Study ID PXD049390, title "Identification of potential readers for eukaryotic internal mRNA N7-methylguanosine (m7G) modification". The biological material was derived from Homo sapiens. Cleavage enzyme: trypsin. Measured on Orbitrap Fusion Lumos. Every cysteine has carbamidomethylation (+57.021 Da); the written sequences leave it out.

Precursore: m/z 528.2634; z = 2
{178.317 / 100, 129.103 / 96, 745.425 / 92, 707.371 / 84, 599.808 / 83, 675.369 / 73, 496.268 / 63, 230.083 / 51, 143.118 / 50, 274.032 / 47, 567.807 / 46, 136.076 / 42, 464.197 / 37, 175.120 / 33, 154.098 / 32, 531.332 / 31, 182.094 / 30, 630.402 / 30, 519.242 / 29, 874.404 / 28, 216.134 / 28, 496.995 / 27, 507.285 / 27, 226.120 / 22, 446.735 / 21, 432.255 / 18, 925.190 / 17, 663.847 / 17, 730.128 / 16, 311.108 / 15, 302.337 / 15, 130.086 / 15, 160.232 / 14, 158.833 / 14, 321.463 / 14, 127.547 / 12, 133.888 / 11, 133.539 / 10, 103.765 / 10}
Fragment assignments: y1 +R (175.120) | y3 +KE (432.255) | y4 +V (531.332) | y5 +V (630.402) | y6 +D (745.425) | y7^2+ +M(+15.99) (446.735) | b2 +YM(+15.99) (311.108) | p-CH4SO^2+ (496.268) | immonium Y (136.076)
Plausible peptides:
1. YM(+15.99)DVVKER, probability 99%
Calculated monoisotopic mass: 1054.5117 Da
Matched intensity: 25%
Bond coverage: 6 of 7
Species: Homo sapiens